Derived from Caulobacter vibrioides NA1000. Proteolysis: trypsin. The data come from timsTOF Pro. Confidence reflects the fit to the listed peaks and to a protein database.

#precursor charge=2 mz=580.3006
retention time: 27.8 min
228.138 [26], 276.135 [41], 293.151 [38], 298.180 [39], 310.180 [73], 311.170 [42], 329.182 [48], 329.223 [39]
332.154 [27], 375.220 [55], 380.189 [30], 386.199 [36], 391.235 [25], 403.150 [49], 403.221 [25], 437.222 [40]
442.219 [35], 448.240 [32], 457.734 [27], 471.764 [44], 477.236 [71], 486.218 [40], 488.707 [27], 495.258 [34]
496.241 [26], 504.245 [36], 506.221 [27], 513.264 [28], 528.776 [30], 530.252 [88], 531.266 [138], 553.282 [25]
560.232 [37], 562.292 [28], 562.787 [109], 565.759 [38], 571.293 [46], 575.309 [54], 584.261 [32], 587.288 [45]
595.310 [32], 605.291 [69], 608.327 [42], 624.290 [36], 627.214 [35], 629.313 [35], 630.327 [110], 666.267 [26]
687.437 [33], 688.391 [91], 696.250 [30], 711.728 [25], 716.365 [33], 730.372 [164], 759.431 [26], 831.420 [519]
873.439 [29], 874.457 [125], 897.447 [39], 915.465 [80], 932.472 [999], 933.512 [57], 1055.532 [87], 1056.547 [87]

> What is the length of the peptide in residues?
Residues: 10.

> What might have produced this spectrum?
NLTTTVGYYK
P(correct): 0.98

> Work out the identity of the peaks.
228.138 is b2 | 293.151 is y2-NH3 | 310.180 is y2 | 311.170 is b3-H2O | 329.182 is b3 | 403.221 is internal-TTTV | 457.734 is y8-H2O++ | 513.264 is b5-H2O | 530.252 is y4 | 571.293 is precursor-H2O++ | 730.372 is y6 | 831.420 is y7 | 932.472 is y8